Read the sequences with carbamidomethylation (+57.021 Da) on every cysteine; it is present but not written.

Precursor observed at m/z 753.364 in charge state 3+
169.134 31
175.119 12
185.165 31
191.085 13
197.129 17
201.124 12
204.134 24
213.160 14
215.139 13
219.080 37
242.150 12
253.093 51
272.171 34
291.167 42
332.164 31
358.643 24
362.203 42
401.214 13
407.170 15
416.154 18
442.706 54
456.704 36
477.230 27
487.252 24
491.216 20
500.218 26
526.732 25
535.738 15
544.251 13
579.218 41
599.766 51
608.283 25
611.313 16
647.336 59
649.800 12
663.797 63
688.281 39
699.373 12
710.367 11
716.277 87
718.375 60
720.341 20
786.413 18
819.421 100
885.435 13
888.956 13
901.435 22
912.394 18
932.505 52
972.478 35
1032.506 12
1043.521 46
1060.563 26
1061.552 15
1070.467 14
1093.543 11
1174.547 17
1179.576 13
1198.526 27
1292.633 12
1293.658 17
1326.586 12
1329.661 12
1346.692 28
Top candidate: HDYYHPVSAQQLTAGLDASGK (confidence 99%)
Elemental formula: C99H148N28O33
Calculated monoisotopic mass: 2257.0764 Da
Share of listed intensity explained: 66%
Residues the ladder does not order: H1-D2, G15-L16, G20-K21
Identified fragments:
- 169.13: int(PV-28)
- 197.13: int(PV)
- 204.13: y2
- 215.14: int(LT)
- 242.15: int(QL)
- 253.09: b2
- 291.17: y3
- 358.64: b5^2
- 362.20: y4
- 407.17: b6^2
- 416.15: b3
- 456.70: b7^2
- 477.23: y5
- 491.22: b8-18^2
- 500.22: b8^2
- 526.73: b9-18^2
- 535.74: b9^2
- 579.22: b4
- 599.77: b10^2
- 611.31: int(PVSAQQ)
- 647.34: y7
- 663.80: b11^2
- 688.28: a5
- 716.28: b5
- 718.38: y8
- 720.34: b12^2
- 819.42: y9
- 912.39: b7
- 932.51: y10
- 1060.56: y11
- 1070.47: b9
- 1198.53: b10
- 1326.59: b11
- 1329.66: y14-17
- 1346.69: y14

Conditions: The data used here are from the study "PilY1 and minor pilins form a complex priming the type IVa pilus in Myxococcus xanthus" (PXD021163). Sample source (organism): Myxococcus xanthus DK 1622. The sample: strain: DK1622 derivative. The proteins were cleaved with trypsin. The instrument in this experiment was Q Exactive.